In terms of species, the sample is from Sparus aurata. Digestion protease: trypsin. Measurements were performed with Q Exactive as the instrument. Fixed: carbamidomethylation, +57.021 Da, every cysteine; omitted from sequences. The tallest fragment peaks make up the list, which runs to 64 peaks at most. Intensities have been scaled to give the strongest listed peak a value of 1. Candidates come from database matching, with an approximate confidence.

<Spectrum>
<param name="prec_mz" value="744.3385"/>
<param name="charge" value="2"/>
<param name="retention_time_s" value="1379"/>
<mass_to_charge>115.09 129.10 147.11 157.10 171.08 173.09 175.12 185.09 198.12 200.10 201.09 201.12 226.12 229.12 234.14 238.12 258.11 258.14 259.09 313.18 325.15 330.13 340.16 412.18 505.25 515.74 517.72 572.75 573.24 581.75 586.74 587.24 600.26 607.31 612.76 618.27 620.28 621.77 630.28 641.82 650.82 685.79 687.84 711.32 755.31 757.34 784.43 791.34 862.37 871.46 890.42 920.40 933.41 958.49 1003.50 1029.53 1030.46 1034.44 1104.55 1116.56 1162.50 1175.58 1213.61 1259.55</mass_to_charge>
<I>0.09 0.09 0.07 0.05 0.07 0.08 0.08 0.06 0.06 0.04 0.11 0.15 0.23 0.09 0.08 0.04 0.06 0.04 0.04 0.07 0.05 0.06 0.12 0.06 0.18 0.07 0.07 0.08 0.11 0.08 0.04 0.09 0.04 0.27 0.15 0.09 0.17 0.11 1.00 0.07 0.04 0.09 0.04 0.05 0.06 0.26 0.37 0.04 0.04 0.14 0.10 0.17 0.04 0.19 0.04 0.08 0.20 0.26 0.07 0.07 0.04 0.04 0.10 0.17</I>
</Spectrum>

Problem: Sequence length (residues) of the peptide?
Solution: The peptide is 12 residues long.

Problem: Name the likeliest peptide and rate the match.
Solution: VEPQNYHDACVR (confidence 99%)

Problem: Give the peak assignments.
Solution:
175.12,y1
198.12,int PQ-CO
201.12,a2
226.12,int PQ
229.12,b2
340.16,int PQN
505.25,y4
517.72,y8²⁺
572.75,y9-H2O²⁺
573.24,y9-NH3²⁺
581.75,y9²⁺
620.28,y5
621.77,y10-NH3²⁺
630.28,y10²⁺
685.79,y11-H2O²⁺
755.31,int PQNYHD
757.34,y6
920.40,y7
1034.44,y8
1162.50,y9
1259.55,y10
Likely also present: TSSPSASSPGGNALQK (2+, m/z 744.87): y1 147.11, b7 618.27, y8 784.43, y9 871.46, y10 958.49, y11 1029.53, y12 1116.56, y13 1213.61